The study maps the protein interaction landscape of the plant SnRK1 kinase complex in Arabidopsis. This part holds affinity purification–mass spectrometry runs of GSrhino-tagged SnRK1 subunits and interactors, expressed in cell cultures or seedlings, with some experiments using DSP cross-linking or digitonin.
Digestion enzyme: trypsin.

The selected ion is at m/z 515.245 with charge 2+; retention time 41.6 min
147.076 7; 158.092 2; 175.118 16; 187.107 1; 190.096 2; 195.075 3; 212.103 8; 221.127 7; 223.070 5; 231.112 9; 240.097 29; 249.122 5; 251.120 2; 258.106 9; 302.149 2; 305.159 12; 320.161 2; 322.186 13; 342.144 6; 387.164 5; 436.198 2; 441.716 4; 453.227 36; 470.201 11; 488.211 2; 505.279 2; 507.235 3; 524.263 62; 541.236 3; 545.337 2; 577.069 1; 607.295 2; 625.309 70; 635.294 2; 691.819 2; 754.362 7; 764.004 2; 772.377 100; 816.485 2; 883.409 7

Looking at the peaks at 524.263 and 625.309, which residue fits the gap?
The match is threonine (T): gap 101.046, residue mass 101.048.

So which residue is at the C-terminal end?
Arginine (R)

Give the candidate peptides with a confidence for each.
EQFTAMFR, probability 99%

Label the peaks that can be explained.
158.092: y1-NH3+
175.118: y1+
221.127: int FT-CO
231.112: int FT-H2O
240.097: b2-H2O+
249.122: int FT
258.106: b2+
302.149: int FTA-H2O
305.159: y2-NH3+
320.161: int FTA
322.186: y2+
387.164: b3-H2O+
436.198: y3-NH3+
441.716: y7-H2O++
453.227: y3+
488.211: b4-H2O+
507.235: y4-NH3+
524.263: y4+
607.295: y5-H2O+
625.309: y5+
754.362: y6-H2O+
772.377: y6+
883.409: y7-NH3+

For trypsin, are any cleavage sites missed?
None.